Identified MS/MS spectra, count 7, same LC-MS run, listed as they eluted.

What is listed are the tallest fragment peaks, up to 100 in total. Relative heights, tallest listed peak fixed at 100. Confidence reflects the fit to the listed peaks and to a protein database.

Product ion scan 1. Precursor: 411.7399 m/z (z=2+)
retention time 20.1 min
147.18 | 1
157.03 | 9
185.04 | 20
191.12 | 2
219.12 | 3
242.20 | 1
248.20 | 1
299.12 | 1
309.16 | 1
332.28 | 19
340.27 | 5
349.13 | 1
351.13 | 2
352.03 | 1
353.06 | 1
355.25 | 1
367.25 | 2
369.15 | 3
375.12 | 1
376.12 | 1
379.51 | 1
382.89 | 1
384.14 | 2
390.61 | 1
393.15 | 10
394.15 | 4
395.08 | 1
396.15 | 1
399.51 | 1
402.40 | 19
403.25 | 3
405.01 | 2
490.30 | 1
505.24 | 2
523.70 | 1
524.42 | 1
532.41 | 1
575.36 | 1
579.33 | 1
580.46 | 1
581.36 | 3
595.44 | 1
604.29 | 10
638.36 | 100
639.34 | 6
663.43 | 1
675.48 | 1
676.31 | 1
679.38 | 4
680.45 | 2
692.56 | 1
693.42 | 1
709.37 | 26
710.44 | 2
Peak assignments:
ion	m/z
y5	581.36
y6	638.36
y7	709.37
b2	185.04
y3-H2O	393.15
a2	157.03
parent-H2O 2+	402.40
y6 isotope	639.34
y7 isotope	710.44
ID: IAGGIYTK
Certainty: confident
Next best: none found

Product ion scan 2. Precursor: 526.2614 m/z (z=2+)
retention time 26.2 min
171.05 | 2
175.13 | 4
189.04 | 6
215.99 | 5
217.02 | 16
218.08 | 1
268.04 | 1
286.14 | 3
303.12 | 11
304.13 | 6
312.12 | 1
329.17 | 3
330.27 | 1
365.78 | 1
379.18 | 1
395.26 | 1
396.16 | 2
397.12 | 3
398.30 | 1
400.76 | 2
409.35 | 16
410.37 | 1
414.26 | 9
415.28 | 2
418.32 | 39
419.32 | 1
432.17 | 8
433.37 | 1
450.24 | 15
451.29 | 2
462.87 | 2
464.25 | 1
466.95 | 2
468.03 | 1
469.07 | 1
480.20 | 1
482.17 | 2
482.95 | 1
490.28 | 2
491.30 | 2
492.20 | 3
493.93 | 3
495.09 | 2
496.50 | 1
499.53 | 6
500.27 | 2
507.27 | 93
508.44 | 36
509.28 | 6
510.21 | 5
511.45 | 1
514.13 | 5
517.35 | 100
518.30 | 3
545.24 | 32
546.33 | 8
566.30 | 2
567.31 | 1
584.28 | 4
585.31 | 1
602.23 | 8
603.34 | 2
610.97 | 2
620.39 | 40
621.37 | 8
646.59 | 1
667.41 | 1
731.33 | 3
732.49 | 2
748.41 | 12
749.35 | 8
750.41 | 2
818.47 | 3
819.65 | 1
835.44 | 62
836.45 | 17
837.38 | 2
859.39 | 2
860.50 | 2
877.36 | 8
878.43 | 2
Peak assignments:
ion	m/z
y1	175.13
y2	303.12
y3	450.24
y4	507.27
y5	620.39
y6	748.41
y7	835.44
y7 2+	418.32
b2	217.02
b3	304.13
b4	432.17
b5	545.24
b6	602.23
b7	749.35
b8	877.36
y4-NH3	490.28
y7-NH3	818.47
y7-H2O 2+	409.35
b4-H2O	414.26
b6-H2O	584.28
a2	189.04
parent-H2O 2+	517.35
b4-H2O isotope	415.28
y3 isotope	451.29
y4 isotope	508.44
b5 isotope	546.33
y5 isotope	621.37
b7 isotope	750.41
y7-NH3 isotope	819.65
y7 isotope	836.45
b8 isotope	878.43
ID: SESQLGFQR
Certainty: confident
Next best: none found

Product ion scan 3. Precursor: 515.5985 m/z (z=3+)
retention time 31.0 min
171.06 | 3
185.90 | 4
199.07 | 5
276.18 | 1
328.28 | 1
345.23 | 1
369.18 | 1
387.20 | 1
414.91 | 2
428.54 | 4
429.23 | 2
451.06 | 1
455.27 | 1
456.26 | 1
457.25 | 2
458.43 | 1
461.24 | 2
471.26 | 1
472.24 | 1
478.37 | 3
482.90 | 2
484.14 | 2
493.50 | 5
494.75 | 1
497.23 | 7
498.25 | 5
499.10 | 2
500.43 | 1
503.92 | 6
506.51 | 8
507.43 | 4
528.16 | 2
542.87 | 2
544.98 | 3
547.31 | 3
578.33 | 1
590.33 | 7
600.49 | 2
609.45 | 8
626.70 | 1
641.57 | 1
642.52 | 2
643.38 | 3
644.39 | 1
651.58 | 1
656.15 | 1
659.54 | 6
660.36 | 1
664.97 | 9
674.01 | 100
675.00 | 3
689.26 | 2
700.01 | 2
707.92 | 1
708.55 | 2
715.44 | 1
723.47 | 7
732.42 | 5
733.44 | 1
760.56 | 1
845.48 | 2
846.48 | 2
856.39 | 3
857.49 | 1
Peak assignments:
ion	m/z
y4	461.24
y5	590.33
y6	689.26
y10 2+	544.98
y11 2+	609.45
y12 2+	674.01
y13 2+	723.47
b2	199.07
b8	856.39
b9 2+	478.37
b13 2+	700.01
y12-H2O 2+	664.97
a2	171.06
b8 isotope	857.49
ID: VVEEAKEAVEEANK
Certainty: confident
Next best: none found

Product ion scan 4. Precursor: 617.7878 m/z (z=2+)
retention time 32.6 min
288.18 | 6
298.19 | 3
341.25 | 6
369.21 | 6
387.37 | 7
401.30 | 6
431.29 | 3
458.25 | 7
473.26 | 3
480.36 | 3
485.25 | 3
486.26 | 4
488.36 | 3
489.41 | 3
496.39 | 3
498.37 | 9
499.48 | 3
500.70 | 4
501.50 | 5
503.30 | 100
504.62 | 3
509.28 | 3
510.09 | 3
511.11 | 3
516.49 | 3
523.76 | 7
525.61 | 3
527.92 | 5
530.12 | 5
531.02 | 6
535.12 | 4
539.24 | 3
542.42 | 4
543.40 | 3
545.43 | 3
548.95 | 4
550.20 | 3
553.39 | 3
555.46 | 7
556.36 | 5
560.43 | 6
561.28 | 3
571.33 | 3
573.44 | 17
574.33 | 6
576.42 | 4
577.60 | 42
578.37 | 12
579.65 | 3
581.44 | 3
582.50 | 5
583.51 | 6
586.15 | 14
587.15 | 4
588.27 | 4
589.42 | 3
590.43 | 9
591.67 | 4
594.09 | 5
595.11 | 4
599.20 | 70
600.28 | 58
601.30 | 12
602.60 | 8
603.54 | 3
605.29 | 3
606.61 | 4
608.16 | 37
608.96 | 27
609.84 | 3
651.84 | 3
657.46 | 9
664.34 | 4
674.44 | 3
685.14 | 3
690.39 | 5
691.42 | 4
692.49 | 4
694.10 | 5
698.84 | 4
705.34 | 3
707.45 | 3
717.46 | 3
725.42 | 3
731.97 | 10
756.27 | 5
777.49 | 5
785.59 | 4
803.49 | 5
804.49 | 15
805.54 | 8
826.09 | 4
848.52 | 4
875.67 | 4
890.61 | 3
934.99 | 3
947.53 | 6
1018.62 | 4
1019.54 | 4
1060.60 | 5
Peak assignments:
ion	m/z
y2	288.18
y3	387.37
y5	586.15
y6	657.46
y7	804.49
b4	431.29
b9	947.53
b10	1060.60
y5 isotope	587.15
y7 isotope	805.54
ID: DDEAM[+15.9949]AQAVLR
Certainty: fairly confident
Next best: none found

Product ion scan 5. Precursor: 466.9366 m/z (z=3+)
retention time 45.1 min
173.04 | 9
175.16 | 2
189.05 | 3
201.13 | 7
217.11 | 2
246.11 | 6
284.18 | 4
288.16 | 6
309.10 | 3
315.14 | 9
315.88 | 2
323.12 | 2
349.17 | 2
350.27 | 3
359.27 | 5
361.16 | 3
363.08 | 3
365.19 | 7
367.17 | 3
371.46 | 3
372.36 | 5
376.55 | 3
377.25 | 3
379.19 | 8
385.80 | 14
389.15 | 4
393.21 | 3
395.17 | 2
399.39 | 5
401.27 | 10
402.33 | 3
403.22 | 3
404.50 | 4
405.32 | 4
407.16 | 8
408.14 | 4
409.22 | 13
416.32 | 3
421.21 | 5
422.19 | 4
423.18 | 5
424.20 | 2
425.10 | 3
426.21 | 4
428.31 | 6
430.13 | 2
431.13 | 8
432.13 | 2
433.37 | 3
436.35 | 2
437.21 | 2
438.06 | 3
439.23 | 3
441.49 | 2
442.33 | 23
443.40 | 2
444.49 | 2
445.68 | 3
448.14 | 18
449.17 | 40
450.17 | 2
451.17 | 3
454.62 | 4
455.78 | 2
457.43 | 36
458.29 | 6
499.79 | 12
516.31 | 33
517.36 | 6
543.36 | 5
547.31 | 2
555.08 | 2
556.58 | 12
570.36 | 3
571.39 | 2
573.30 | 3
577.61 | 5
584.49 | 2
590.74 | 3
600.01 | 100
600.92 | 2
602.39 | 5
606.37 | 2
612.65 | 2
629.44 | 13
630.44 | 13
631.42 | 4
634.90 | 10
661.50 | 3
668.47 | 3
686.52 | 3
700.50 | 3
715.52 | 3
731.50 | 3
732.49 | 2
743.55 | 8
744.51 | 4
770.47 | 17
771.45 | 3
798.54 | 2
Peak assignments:
ion	m/z
y1	175.16
y2	288.16
y3	401.27
y4	516.31
y5	629.44
y5 2+	315.14
y6	700.50
y11 2+	600.01
b2	201.13
b6	602.39
b8	770.47
b8 2+	385.80
b9 2+	442.33
b10 2+	499.79
b11 2+	556.58
a2	173.04
y3 isotope	402.33
y4 isotope	517.36
b8 isotope	771.45
ID: SIGKESPALDLLR
Certainty: confident
Next best: none found

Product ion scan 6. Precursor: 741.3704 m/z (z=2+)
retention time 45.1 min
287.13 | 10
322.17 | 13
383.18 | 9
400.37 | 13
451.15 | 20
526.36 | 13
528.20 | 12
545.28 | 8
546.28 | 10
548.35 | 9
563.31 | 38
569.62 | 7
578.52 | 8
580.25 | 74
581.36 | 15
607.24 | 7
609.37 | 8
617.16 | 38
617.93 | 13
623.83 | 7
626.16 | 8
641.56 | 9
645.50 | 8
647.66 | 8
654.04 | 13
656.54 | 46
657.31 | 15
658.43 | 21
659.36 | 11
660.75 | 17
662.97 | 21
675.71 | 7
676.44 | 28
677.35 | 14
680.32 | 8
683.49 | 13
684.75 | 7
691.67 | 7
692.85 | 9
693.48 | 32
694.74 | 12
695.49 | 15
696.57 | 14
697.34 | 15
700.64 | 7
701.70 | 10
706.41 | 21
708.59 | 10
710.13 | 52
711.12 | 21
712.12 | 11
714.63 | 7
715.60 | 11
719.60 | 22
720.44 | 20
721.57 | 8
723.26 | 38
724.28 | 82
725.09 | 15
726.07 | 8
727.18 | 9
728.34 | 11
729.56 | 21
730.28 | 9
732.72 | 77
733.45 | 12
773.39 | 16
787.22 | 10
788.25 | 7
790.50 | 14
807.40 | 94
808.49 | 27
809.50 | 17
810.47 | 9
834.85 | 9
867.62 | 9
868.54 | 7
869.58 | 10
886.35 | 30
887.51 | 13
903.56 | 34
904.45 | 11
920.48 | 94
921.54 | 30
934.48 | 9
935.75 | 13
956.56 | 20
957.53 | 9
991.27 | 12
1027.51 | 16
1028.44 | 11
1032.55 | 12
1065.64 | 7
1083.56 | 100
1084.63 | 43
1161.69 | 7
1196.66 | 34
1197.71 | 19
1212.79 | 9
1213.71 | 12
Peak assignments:
ion	m/z
y5	548.35
y6	695.49
y8	956.56
y9	1027.51
y10 2+	578.52
y12 2+	656.54
b6	526.36
b8	787.22
b9	934.48
a7	645.50
parent-H2O 2+	732.72
y8 isotope	957.53
y9 isotope	1028.44
ID: AVVGQAFNFGNETK
Certainty: fairly confident
Next best: none found

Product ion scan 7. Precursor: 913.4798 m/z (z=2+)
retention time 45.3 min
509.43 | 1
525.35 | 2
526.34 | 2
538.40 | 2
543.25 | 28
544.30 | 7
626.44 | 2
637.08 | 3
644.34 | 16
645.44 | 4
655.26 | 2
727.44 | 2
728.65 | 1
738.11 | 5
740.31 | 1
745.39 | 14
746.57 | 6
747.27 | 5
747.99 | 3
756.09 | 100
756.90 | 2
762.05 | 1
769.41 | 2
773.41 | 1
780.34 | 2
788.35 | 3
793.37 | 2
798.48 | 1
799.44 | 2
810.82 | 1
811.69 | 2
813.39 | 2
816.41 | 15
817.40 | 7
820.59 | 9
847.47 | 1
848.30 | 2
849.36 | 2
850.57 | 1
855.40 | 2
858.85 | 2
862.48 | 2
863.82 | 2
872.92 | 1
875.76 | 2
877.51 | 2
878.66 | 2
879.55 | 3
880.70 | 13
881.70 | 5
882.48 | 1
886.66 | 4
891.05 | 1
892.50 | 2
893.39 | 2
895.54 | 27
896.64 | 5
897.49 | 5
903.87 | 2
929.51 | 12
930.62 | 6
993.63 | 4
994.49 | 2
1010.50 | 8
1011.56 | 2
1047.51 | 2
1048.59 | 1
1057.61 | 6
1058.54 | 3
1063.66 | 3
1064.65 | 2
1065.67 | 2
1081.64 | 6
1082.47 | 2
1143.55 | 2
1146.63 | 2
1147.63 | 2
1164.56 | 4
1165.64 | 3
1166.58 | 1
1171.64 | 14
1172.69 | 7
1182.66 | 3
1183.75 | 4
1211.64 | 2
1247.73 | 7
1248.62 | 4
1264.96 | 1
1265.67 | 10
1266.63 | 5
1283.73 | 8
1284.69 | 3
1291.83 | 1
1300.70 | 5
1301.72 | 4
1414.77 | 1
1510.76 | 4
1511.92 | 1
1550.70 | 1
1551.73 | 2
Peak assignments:
ion	m/z
y5	543.25
y6	644.34
y7	745.39
y8	816.41
y9	929.51
y10	1057.61
y11	1171.64
y12	1300.70
y14	1510.76
y14 2+	756.09
y15 2+	820.59
b7	769.41
b9	1010.50
b10	1081.64
b11	1182.66
b8-H2O	879.55
b10-H2O	1063.66
b11-H2O	1164.56
b12-H2O	1265.67
y5 isotope	544.30
y6 isotope	645.44
y7 isotope	746.57
y8 isotope	817.40
y9 isotope	930.62
b9 isotope	1011.56
y10 isotope	1058.54
b10 isotope	1082.47
y11 isotope	1172.69
y12 isotope	1301.72
y14 isotope	1511.92
ID: VSEPLENQLATTPGIEK
Certainty: confident
Next best: none found

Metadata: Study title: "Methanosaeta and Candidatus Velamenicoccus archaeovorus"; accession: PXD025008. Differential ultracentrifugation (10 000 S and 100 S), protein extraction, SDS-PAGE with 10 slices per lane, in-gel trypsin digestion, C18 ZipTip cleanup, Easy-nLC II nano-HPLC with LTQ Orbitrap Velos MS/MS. Sample conditions: run type: fraction series; organism: Methanosaeta and Candidatus Velamenicoccus archaeovorus (enrichment culture); material: cells; medium: methanogenic medium with limonene as carbon source; fraction: gel slice 02. Digested with trypsin. Fragment spectra were generated by CID and measured on LTQ Orbitrap Velos. Fragments were measured at unit resolution, so match them within 0.5 m/z.